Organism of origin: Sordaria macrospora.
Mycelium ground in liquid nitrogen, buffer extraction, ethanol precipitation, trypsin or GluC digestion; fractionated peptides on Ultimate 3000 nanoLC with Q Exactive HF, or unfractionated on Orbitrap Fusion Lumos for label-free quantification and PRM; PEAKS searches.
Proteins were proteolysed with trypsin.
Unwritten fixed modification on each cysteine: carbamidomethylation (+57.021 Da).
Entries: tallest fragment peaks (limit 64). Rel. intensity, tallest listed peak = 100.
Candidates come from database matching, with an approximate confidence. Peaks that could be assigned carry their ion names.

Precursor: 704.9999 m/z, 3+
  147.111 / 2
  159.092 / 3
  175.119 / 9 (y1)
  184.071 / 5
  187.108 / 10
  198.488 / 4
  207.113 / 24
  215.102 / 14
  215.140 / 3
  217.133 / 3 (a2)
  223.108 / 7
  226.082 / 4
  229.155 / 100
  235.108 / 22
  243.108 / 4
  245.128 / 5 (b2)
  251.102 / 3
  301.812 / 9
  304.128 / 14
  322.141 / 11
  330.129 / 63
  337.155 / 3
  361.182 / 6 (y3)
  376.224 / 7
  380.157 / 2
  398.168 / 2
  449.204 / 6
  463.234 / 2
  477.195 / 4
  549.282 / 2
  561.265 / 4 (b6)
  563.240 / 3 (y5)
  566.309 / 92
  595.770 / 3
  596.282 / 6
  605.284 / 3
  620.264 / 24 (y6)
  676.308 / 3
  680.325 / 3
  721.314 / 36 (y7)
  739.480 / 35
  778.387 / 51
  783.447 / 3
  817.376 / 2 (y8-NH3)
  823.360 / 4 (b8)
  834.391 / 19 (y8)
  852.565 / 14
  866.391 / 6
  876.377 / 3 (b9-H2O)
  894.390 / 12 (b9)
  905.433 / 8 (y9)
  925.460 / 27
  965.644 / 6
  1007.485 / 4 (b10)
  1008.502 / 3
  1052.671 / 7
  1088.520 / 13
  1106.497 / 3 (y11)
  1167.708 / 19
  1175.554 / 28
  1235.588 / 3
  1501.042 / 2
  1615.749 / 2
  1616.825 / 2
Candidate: FPSSAAFDAINSALTGSDADR (confidence 0.99)
Formula: C90H137N25O34
Error: +0.9 ppm
Bonds covered: 12 of 20
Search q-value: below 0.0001
From protein: SCP2 domain-containing protein (SMACR_06565, A0A8S8ZZZ9)
Protein positions: 8-28
Organism: Sordaria macrospora
Measured neutral mass: 2111.978 Da